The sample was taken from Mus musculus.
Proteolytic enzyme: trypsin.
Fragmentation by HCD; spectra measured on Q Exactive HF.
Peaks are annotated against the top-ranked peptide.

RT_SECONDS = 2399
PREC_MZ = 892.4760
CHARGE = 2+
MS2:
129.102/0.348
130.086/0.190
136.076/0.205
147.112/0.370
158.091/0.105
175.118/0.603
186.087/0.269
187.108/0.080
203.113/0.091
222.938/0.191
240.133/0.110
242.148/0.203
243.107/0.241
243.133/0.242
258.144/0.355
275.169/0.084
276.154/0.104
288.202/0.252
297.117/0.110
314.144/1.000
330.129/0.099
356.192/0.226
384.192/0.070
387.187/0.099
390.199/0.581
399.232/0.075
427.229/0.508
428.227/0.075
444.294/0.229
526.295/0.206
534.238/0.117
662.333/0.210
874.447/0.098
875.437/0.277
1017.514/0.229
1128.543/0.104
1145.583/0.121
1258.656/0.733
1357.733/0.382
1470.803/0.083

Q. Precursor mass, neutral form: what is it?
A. 1782.937 Da [(m/z − 1.00728) × 2].

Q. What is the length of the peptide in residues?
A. It contains 15 residues.

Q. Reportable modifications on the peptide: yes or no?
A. No modifications to list.

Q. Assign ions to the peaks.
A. 129.102 -> y1-H2O, 130.086 -> y1-NH3, 147.112 -> y1, 158.091 -> a2, 186.087 -> b2, 242.148 -> internal QL, 243.107 -> internal NQ, 258.144 -> y2-H2O, 276.154 -> y2, 297.117 -> b3-NH3, 314.144 -> b3, 356.192 -> internal NQL, 387.187 -> y3-H2O, 399.232 -> a4, 427.229 -> b4, 526.295 -> b5, 534.238 -> y4, 662.333 -> y5, 1017.514 -> y8, 1128.543 -> y9-NH3, 1145.583 -> y9, 1258.656 -> y10, 1357.733 -> y11, 1470.803 -> y12

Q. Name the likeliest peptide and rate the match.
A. ANQLVLQNQLKEEEK
How sure: 0.99